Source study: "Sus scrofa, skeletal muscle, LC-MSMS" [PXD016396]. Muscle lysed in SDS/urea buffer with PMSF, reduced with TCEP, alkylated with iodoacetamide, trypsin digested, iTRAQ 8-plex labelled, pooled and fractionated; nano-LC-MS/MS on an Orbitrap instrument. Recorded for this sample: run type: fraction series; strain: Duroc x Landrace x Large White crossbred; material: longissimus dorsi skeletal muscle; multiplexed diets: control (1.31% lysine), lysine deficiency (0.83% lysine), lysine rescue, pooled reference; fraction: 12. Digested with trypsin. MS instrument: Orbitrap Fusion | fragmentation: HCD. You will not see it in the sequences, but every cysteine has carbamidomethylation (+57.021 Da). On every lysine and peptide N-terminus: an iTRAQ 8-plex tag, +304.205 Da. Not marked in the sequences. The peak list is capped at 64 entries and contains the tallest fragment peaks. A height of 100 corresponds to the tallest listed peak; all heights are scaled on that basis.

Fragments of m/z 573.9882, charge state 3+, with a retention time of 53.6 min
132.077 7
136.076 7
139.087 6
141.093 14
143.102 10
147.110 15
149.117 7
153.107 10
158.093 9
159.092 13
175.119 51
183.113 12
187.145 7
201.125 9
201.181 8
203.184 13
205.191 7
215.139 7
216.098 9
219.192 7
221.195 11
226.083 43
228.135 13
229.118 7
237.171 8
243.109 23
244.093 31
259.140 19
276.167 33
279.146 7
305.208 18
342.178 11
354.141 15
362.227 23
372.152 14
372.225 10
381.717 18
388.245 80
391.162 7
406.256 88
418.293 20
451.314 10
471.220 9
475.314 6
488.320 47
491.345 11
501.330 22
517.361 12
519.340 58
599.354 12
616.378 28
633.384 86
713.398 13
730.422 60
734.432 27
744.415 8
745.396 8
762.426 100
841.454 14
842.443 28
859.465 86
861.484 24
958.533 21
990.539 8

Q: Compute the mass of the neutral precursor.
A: The neutral mass is 1718.943 Da, from (m/z − 1.00728) × 3.

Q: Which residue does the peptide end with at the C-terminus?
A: The residue is arginine (R).

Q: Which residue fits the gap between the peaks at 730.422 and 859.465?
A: Observed 129.043, residue mass 129.043, matched to glutamate (E).

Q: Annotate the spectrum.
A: 175.119 = y1 +R, 276.167 = y2 +T, 488.320 = y4 +VL, 616.378 = y5 +Q, 730.422 = y6 +N, 859.465 = y7 +E, 958.533 = y8 +V, 406.256 = b1 +T, 519.340 = b2 +I, 633.384 = b3 +N, 762.426 = b4 +E, 990.539 = b6 +VE, 158.093 = y1-NH3, 259.140 = y2-NH3, 372.225 = y3-NH3, 599.354 = y5-NH3, 713.398 = y6-NH3, 841.454 = y7-H2O, 842.443 = y7-NH3, 501.330 = b2-H2O, 744.415 = b4-H2O, 745.396 = b4-NH3, 491.345 = a2, 734.432 = a4, 187.145 = internal LT-CO, 201.125 = internal EV-CO, 215.139 = internal LT, 216.098 = internal NE-CO, 226.083 = internal NE-H2O, 228.135 = internal IN, 229.118 = internal EV, 243.109 = internal NQ, 244.093 = internal NE, 342.178 = internal NQV, 354.141 = internal ENQ-H2O, 372.152 = internal ENQ, 471.220 = internal VENQ

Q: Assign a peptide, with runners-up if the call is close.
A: TINEVENQVLTR, 99%

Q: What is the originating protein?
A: Actinin alpha 3 (ACTN3, A0A5G2QU26), residues 744 to 755; the same sequence is also encoded elsewhere (other genes: 12).